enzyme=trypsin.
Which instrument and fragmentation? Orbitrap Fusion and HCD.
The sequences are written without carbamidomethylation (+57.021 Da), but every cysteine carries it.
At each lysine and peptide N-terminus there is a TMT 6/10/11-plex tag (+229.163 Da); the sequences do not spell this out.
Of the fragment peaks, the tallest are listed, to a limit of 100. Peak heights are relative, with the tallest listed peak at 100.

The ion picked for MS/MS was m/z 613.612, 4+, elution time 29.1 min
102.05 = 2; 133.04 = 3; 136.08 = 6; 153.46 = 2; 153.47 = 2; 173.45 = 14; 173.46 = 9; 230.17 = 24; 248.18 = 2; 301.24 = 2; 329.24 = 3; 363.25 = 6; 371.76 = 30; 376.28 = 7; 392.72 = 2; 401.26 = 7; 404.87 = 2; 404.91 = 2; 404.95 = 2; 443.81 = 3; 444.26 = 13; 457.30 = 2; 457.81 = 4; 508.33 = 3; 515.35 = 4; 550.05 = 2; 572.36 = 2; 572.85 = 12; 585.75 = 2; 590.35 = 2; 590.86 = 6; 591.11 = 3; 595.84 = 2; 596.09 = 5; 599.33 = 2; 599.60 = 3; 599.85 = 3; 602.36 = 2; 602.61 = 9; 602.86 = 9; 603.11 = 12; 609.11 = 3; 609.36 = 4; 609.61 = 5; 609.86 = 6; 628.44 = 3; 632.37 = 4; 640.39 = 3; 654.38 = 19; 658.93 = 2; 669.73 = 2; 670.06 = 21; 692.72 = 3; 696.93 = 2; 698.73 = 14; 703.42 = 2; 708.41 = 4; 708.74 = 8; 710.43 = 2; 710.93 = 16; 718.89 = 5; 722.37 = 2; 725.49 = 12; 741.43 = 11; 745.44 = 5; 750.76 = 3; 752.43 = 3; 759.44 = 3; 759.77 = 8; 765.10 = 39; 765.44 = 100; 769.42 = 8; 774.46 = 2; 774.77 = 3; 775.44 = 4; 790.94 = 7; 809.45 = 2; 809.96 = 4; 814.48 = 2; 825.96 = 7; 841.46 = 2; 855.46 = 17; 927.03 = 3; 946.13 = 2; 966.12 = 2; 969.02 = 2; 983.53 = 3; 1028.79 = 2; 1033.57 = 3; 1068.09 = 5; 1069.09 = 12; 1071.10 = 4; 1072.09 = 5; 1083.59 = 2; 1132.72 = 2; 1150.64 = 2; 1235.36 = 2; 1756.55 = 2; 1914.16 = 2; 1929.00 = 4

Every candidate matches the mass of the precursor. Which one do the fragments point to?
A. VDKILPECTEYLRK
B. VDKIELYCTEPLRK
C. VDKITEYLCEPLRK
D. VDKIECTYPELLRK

Answer: C, VDKITEYLCEPLRK. Per candidate, the matched b and y ions number 10 for A, 14 for B, 18 for C and 10 for D.

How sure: confident, 99%
Fragment matches:
376.28 y1
371.76 y4 2+
718.89 y9 2+
769.42 y10 2+
825.96 y11 2+
670.06 y12 3+
708.41 y13 3+
329.24 b1
444.26 b2
401.26 b3 2+
457.81 b4 2+
508.33 b5 2+
572.85 b6 2+
654.38 b7 2+
710.93 b8 2+
790.94 b9 2+
855.46 b10 2+
692.72 b13 3+
515.35 y2-NH3
628.44 y3-NH3
725.49 y4-NH3
363.25 y4-NH3 2+
301.24 a1
609.11 p-H2O 4+
102.05 imm. E
133.04 imm. C(cam)
136.08 imm. Y
230.17 cleaved tag
609.36 p-H2O 4+ 13C
609.61 p-H2O 4+ 13C2
609.86 p-H2O 4+ 13C3
708.74 y13 3+ 13C